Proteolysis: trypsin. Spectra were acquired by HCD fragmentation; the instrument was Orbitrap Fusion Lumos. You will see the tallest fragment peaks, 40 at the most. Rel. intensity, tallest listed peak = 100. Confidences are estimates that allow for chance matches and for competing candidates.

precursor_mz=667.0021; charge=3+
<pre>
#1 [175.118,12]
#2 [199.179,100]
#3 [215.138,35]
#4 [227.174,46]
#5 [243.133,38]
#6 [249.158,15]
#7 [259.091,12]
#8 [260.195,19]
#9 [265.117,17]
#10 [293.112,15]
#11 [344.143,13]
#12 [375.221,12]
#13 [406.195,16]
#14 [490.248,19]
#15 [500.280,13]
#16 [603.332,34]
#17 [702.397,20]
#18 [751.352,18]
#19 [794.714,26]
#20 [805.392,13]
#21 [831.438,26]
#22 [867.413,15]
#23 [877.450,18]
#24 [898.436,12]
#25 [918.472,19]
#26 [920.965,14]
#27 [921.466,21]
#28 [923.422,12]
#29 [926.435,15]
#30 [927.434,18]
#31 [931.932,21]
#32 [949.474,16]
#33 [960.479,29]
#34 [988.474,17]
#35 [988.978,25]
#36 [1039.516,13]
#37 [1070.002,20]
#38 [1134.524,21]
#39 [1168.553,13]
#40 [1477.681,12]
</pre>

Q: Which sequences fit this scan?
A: TGSYFRDVLEEVIDDLK
Match probability: 99%

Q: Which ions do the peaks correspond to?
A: y2 at 260.195, y3 at 375.221, y4 at 490.248, y5 at 603.332, y6 at 702.397, y7 at 831.438, y8 at 960.479, y14^2 at 877.450, y15^2 at 920.965, y16^2 at 949.474, b8 at 926.435, b9 at 1039.516, b10 at 1168.553, a8 at 898.436, internal IDD at 344.143, y15^2 M+1 at 921.466

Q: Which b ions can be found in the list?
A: b8, b9 and b10.

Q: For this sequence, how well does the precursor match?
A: Expected m/z 667.0055; deviation -5.1 ppm.

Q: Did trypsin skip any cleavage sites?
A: The chain stayed uncut after R6, which makes 1.

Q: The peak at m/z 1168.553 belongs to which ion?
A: The ion b10 accounts for m/z 1168.553: the first 10 residues (TGSYFRDVLE), charge 1+.